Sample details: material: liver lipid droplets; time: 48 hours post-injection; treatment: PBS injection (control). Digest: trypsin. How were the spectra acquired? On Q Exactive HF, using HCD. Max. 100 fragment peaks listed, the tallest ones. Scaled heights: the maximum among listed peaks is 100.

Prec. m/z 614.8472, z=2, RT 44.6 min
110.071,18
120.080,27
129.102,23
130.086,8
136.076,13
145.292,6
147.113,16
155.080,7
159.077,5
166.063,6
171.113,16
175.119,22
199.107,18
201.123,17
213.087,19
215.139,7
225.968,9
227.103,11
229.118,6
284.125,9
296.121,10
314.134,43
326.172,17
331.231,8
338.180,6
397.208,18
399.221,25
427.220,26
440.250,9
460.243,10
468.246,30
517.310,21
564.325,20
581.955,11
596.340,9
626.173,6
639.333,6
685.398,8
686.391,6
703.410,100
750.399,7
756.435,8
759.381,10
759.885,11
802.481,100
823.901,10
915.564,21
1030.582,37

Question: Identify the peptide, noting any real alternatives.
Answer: TPDIVSVSALAR (confident, 99%)

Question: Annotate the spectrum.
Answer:
159.08  internal SA
171.11  a(2)
175.12  y(1)
199.11  b(2)
201.12  internal DI-CO
213.09  internal PD
229.12  internal DI
296.12  b(3)-H2O
314.13  b(3)
326.17  internal PDI
399.22  a(4)
427.22  b(4)
517.31  y(5)
564.33  y(11)^2
685.40  y(7)-H2O
686.39  y(7)-NH3
703.41  y(7)
802.48  y(8)
915.56  y(9)
1030.58  y(10)

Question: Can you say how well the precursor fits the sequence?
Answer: Using the theoretical m/z of 614.8484, one obtains an error of -2.0 ppm.

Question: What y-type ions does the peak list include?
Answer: y1, y5, y7, y8, y9, y10 and y11.

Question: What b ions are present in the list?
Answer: b2, b3 and b4.

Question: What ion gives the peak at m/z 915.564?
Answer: m/z 915.564 = y(9); the last 9 residues (IVSVSALAR), charge 1+.